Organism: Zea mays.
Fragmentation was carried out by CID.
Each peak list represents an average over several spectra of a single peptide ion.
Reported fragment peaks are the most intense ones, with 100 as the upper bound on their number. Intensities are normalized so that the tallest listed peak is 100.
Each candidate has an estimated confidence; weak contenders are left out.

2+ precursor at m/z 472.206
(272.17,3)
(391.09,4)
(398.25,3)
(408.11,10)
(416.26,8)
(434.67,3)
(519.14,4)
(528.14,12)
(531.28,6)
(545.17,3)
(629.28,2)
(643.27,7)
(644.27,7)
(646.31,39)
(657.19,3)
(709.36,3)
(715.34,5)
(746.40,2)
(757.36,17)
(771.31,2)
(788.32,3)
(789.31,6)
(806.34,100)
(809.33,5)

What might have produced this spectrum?
HC(cam)DDQLR - 0.99

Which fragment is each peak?
391.09 = internal C(cam)DD, 398.25 = y3-H2O+, 416.26 = y3+, 519.14 = internal C(cam)DDQ, 528.14 = b4+, 531.28 = y4+, 629.28 = y5-NH3+, 646.31 = y5+, 788.32 = y6-H2O+, 789.31 = y6-NH3+, 806.34 = y6+

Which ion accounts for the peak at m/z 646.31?
m/z 646.31 is identified as y5+, representing the last 5 residues (DDQLR), charge 1+.